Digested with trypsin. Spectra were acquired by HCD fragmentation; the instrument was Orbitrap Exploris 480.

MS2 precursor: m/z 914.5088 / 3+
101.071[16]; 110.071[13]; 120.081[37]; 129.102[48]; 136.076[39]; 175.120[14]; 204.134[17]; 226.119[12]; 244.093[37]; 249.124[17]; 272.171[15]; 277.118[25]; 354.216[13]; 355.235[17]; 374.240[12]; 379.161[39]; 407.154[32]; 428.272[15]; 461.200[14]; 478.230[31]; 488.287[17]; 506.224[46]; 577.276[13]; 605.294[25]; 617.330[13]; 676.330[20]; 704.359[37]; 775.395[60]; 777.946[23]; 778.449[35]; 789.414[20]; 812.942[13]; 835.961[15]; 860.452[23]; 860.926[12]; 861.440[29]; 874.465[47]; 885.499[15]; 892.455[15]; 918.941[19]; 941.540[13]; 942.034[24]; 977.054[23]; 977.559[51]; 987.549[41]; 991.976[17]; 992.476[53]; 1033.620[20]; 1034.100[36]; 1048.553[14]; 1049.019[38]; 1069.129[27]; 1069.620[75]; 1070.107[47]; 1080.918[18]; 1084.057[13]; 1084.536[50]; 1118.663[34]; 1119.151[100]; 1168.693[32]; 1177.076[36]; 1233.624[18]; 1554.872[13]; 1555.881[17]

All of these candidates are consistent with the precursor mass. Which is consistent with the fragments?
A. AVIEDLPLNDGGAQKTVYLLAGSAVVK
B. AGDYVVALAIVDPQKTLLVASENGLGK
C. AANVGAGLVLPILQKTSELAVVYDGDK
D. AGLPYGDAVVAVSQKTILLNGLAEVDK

AGDYVVALAIVDPQKTLLVASENGLGK, choice B.

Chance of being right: 99%
Annotated peaks:
ion	m/z
a2	101.071
y1-H2O	129.102
immonium Y	136.076
y2	204.134
b3	244.093
int PQK	354.216
int VALA	355.235
y4	374.240
a4	379.161
b4	407.154
a5	478.230
y5	488.287
b5	506.224
b6	605.294
y6	617.330
b7	676.330
y7	704.359
y8	775.395
y15(2+)	777.946
y15(2+) iso1	778.449
b8	789.414
b9	860.452
y9	874.465
y18(2+)	941.540
y18(2+) iso1	942.034
y19(2+)	977.054
y19(2+) iso1	977.559
y10	987.549
y15	1554.872
y15 iso1	1555.881